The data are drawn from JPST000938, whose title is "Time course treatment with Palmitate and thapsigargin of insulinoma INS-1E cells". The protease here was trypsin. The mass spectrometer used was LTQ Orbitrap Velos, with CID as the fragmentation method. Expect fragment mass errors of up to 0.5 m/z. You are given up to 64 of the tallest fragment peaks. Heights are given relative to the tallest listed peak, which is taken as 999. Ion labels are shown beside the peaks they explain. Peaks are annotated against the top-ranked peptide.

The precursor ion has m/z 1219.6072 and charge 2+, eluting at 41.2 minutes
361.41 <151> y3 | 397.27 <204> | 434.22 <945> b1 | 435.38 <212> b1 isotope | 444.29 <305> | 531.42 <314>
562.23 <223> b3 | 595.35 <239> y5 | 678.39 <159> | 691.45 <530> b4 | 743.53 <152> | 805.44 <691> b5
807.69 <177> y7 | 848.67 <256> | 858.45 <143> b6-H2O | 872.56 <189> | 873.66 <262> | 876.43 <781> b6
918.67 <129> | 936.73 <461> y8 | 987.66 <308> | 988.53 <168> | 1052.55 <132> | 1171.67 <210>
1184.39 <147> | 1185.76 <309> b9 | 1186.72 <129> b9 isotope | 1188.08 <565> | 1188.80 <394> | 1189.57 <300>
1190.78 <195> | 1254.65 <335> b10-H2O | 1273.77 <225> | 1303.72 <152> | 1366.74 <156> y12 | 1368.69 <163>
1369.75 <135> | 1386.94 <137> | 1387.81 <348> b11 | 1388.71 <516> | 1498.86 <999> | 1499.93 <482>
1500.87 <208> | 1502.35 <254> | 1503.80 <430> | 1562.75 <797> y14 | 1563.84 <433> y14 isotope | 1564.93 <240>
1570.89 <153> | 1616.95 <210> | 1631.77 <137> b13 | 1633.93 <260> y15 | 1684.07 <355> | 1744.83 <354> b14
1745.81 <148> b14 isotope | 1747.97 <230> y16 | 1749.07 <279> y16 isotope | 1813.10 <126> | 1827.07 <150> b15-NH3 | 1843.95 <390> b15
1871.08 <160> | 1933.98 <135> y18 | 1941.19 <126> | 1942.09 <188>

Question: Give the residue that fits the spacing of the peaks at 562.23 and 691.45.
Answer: Gap: 129.22 | Match: glutamate (E) | Residue mass: 129.04

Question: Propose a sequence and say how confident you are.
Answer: (itraq8)-EAGENAPVLSDDELVSM(ox)SVR (0.99)

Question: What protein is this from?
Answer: MAF bZIP transcription factor K (Mafk, A0ABK0LKJ2, Rattus norvegicus), residues 52 to 71.

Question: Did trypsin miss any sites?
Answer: None.